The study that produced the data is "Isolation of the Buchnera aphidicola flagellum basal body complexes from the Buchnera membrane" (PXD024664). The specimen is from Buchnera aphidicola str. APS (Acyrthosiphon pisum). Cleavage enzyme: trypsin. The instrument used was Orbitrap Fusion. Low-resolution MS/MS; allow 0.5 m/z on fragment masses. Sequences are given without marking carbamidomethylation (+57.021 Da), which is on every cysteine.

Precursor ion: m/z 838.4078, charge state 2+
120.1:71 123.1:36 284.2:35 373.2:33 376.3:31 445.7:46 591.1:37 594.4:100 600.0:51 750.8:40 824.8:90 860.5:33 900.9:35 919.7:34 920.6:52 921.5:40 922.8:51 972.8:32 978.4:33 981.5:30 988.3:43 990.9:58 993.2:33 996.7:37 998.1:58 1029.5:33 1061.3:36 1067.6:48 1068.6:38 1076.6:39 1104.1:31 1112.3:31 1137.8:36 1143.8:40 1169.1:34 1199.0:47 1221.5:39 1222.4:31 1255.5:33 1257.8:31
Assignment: ESFNMFSSMLELLK [90%]
Monoisotopic mass: 1674.7997 Da
Precursor error: +0.8 ppm
Intensity explained: 19%
Backbone bonds with an ion: 5 of 13
Neutral mass: 1674.801 Da
Stretches of unproven order: E1-N4, S7-M9, L10-E11, L12-K14
Identified fragments: 120.1 [immonium F], 373.2 [y3], 600.0 [y10^2], 920.6 [y8], 1061.3 [b9], 1067.6 [y9], 1068.6 [y9 isotope]